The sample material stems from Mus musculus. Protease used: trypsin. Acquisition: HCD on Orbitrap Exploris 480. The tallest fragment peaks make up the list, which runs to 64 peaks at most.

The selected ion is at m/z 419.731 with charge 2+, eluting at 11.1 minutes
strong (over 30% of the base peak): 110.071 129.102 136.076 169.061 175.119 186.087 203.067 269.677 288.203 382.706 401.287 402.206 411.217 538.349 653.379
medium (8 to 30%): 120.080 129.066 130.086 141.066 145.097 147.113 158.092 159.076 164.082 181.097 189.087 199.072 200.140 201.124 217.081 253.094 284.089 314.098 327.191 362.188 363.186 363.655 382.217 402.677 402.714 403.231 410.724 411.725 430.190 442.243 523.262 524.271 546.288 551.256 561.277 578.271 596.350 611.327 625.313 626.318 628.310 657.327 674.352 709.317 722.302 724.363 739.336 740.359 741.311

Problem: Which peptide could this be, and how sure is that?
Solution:
1. GQDHLLR - very strong, 98%

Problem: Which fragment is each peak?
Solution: 110.071 is imm. H, 158.092 is a2, 169.061 is b2-NH3, 175.119 is y1, 186.087 is b2, 253.094 is internal DH, 269.677 is y4++, 284.089 is b3-NH3, 288.203 is y2, 327.191 is y5++, 382.217 is y6-H2O++, 382.706 is y6-NH3++, 401.287 is y3, 410.724 is p-H2O++, 411.217 is p-NH3++, 523.262 is a5, 538.349 is y4, 551.256 is b5, 653.379 is y5

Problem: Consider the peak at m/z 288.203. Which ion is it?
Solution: m/z 288.203, ion y2, the last 2 residues (LR), charge 1+.